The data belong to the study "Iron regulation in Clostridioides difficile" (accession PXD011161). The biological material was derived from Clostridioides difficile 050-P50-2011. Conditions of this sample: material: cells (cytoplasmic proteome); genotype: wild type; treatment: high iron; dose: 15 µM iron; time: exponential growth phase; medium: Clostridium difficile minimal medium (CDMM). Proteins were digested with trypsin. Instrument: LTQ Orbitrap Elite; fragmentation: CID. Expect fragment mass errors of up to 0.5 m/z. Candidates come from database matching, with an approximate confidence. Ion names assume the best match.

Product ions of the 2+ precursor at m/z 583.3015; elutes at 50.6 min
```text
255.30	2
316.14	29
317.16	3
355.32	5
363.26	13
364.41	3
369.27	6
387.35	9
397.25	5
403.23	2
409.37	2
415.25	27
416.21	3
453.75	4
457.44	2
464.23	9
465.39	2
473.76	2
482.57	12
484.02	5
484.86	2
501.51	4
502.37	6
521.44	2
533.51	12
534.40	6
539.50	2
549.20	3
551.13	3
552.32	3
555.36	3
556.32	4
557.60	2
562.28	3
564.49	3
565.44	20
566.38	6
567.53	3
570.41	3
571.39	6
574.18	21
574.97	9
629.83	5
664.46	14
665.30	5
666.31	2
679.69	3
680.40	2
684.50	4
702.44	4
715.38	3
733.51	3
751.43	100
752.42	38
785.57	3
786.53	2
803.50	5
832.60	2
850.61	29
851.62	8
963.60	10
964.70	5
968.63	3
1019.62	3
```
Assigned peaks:
mz,ion
316.14,b3
363.26,y3
364.41,y3 13C
387.35,a4
397.25,b4-H2O
415.25,b4
416.21,b4 13C
464.23,y4
465.39,y4 13C
482.57,y9++
502.37,b5
571.39,b6-H2O
574.18,prec-H2O++
664.46,y6
665.30,y6 13C
684.50,b7-H2O
702.44,b7
733.51,y7-H2O
751.43,y7
752.42,y7 13C
803.50,b8
850.61,y8
851.62,y8 13C
963.60,y9
964.70,y9 13C
1019.62,b10
Leading candidate: SDLVSSLTSEK
ID confidence: 0.99
Other candidates: nothing close
Modified residues: none | Molecular formula: C48H84N12O21 | Monoisotopic mass: 1164.5874 Da | Mass error: +0.9 ppm | Residues whose order the peaks leave open: S1-D2, S6-L7, S9-E10